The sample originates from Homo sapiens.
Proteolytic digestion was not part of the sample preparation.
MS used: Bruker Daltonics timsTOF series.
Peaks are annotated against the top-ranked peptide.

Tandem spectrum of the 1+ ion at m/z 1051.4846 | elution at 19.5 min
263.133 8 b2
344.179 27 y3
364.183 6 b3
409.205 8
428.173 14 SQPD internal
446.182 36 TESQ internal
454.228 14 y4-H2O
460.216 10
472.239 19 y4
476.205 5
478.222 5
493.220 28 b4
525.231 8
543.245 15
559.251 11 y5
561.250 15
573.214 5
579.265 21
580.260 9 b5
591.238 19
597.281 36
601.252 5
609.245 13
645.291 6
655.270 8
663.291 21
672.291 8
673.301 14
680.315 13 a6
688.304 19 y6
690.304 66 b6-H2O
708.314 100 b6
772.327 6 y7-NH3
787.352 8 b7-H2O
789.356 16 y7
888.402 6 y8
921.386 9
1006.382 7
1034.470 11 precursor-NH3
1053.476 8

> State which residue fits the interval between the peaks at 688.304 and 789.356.
For a gap of 101.052, the match is threonine (T), with residue mass 101.048.

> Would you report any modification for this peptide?
No modifications to list.

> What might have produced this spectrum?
{"YVTESQPDL": 0.99}

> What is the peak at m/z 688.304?
mz=688.304; ion=y6; description=the last 6 residues (ESQPDL), charge 1+

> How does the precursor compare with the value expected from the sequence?
That is an error of -9.2 ppm, since the calculated m/z is 1051.4942.

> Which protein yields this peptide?
Translation initiation factor eIF2B subunit alpha (EIF2B1, Q14232), residues 151 to 159.

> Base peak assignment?
Ion: b6. m/z: 708.314. Corresponds to the first 6 residues (YVTESQ), charge 1+.